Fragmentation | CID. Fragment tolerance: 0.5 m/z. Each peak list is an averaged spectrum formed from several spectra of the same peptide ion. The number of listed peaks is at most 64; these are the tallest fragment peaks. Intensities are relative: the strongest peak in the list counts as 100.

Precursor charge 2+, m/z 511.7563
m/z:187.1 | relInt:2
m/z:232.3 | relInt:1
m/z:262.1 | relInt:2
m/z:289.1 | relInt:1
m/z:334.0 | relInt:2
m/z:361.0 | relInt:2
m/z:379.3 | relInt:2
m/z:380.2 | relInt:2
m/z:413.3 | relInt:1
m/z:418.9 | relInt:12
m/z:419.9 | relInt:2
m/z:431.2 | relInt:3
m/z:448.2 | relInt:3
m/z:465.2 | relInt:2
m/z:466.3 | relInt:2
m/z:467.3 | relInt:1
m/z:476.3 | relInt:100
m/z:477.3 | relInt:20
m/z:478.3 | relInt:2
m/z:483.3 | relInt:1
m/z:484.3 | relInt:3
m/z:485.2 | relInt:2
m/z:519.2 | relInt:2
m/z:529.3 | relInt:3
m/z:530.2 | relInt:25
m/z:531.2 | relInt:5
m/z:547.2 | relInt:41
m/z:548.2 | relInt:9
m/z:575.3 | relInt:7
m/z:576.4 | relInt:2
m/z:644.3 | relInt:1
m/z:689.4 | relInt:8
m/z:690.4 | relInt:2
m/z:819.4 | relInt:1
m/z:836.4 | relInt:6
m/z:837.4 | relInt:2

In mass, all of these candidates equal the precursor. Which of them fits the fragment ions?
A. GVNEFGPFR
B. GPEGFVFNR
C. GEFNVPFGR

C: GEFNVPFGR.

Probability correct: 99%
Fragment matches: 334.0: b3, 418.9: y7²⁺, 431.2: b4-NH3, 448.2: b4, 476.3: y4, 477.3: y4 M+1, 529.3: b5-H2O, 530.2: b5-NH3, 531.2: b5-NH3 M+1, 547.2: b5, 548.2: b5 M+1, 575.3: y5, 576.4: y5 M+1, 644.3: b6, 689.4: y6, 690.4: y6 M+1, 836.4: y7, 837.4: y7 M+1